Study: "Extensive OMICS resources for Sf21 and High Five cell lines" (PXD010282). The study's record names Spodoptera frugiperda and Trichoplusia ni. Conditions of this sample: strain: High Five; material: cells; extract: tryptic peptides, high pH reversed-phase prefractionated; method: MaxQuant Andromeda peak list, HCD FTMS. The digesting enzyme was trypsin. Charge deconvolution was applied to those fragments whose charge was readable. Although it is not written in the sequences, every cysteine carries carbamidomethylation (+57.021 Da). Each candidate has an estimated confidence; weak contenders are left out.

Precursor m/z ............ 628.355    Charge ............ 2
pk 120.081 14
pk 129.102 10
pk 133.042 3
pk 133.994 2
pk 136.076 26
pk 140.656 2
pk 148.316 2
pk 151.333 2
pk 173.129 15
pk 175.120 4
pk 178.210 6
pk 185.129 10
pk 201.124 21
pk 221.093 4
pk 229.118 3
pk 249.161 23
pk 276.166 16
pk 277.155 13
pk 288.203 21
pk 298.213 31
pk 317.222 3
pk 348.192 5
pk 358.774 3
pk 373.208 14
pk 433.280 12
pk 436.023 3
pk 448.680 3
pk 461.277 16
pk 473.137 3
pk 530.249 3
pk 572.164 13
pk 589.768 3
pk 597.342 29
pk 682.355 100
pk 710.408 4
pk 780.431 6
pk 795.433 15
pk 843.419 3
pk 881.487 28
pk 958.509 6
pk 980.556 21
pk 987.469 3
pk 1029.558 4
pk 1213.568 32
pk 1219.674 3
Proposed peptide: ALLYIPPPDTR (0.99)
Mods: none; Molecular formula: C59H94N14O16; Theoretical neutral mass: 1254.6972 Da; Cleavages seen: 6 of 10; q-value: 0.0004; Observed mass: 1254.695 Da
Ions assigned:
682.355 y6
298.213 b3
136.076 Y immonium
249.161 internal LY-CO
980.556 b9
276.166 y2
461.277 b4
795.433 y7
277.155 internal LY
433.280 a4
185.129 b2
958.509 y8
175.120 y1